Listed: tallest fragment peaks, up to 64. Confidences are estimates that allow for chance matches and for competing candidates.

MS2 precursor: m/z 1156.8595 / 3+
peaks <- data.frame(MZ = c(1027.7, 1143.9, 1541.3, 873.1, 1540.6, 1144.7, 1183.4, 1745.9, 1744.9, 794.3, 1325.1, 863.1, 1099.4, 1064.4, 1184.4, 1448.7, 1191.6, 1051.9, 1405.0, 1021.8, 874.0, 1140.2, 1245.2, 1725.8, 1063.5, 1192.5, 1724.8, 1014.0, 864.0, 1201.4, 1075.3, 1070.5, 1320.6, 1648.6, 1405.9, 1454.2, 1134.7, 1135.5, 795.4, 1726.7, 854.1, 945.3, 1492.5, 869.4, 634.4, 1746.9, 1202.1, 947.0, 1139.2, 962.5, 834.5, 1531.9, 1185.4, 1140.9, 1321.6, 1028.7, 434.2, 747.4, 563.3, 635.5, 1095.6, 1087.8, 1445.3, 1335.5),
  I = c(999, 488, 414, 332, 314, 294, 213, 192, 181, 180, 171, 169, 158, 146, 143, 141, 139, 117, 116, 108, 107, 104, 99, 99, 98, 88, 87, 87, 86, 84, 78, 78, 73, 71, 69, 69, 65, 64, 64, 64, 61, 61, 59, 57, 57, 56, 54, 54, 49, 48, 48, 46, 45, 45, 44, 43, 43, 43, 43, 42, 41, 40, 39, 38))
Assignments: y_3 at 434.2, y_4 at 563.3, y_5 at 634.4, y_6 at 747.4, y_7 at 834.5, y_8 at 962.5, y_9 at 1063.5, y_11 at 1191.6, y_12 at 1320.6, y_17 at 1744.9, y_17++ at 873.1, y_18++ at 1051.9, y_20++ at 1143.9, y_21++ at 1201.4, y_23++ at 1325.1, y_24++ at 1405.0, y_27++ at 1540.6, b_11 at 1183.4, b_14 at 1724.8, b_14++ at 863.1, b_19++ at 1075.3, b_11 13C at 1184.4, y_11 13C at 1192.5, y_12 13C at 1321.6, b_14 13C at 1725.8, y_17 13C at 1745.9
Matches:
* SSSQPSSC(+57.02)C(+57.02)SDPSK(+229.16)PGGNVEGATQSLAEQMR [99%]
Modified residues: carbamidomethylation on C8, carbamidomethylation on C9 and a TMT 6/10/11-plex tag on K14 | Formula: C134[13C]4H227N42[15N]O55S3 | Calculated monoisotopic mass: 3467.5554 Da | Precursor mass error: +0.4 ppm | Cleavages seen: 16 of 30 | Protein match: Sequestosome-1 (SQSTM1, Q13501) | Protein positions: 282-312 | Species: Homo sapiens | Observed mass: 3467.557 Da | Order not fixed by the main ion series: S1-Q4, P5-S7, C9-S10, P12-S13, P15-V19, G21-A22, Q29-R31

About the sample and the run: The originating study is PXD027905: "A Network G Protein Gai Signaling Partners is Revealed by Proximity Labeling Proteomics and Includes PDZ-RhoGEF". Taxonomy: Homo sapiens. Cleaved with trypsin. Spectra from Orbitrap Fusion, fragmentation method CID. Fragment masses are of low resolution, good to about 0.5 m/z.